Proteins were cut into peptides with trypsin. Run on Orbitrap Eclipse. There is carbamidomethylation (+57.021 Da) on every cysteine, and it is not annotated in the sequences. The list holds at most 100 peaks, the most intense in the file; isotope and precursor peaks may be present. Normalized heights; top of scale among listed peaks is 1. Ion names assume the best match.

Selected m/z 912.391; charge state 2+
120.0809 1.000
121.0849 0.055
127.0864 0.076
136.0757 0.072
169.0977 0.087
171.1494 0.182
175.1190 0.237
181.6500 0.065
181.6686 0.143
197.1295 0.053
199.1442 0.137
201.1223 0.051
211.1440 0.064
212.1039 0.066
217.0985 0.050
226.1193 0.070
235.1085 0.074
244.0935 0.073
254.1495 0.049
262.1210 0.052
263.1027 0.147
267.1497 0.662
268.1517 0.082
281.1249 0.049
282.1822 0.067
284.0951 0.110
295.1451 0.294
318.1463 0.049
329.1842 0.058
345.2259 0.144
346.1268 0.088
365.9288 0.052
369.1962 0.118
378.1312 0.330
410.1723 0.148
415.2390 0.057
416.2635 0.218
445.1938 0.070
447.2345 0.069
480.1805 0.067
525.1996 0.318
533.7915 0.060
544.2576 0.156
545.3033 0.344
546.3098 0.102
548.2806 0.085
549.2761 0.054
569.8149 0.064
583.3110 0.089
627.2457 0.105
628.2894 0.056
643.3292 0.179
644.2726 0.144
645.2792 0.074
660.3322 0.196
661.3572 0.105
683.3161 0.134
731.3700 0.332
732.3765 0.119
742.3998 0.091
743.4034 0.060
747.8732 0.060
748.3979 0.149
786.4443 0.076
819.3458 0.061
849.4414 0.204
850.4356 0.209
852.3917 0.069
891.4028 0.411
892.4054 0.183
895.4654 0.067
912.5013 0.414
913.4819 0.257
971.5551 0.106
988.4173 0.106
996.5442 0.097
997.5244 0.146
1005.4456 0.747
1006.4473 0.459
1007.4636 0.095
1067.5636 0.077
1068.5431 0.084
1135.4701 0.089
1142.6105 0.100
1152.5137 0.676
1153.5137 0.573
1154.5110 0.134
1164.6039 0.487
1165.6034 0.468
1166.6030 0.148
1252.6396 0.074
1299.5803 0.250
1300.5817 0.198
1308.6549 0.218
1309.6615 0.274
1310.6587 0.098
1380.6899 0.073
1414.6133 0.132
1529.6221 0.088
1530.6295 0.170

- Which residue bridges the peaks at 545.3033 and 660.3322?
  The two peaks differ by 115.0289; this matches aspartate (D), residue mass 115.0269.

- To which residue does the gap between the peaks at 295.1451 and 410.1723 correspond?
  Taking the difference yields 115.0272, in agreement with aspartate (D), residue mass 115.0269.

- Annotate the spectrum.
  175.1190 y1 +R; 345.2259 y3 +GI; 416.2635 y4 +A; 545.3033 y5 +E; 660.3322 y6 +D; 731.3700 y7 +A; 891.4028 y8 +C; 1005.4456 y9 +N; 1152.5137 y10 +F; 1299.5803 y11 +F; 1414.6133 y12 +D; 295.1451 b2 +FF; 410.1723 b3 +D; 525.1996 b4 +D; 988.4173 y9-17; 267.1497 a2; 235.1085 int. FD-28; 262.1210 int. FN; 263.1027 int. FD; 378.1312 int. FDD; 120.0809 imm(F); 121.0849 imm(F) 13C; 268.1517 a2 13C; 546.3098 y5 13C; 732.3765 y7 13C; 892.4054 y8 13C; 1006.4473 y9 13C; 1153.5137 y10 13C; 1154.5110 y10 13C2; 1300.5817 y11 13C

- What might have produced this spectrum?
  FFDDFFNCADEAGIR, 99%
Another precursor seems to contribute: VVTEDVVIAGTALSAGSPAFTSITSANR/3 at m/z 912.15, with 199.1442 b2; 447.2345 y4; 548.2806 y5; 643.3292 b6; 742.3998 b7; 748.3979 y7; 849.4414 y8; 1164.6039 y11; 1308.6549 y13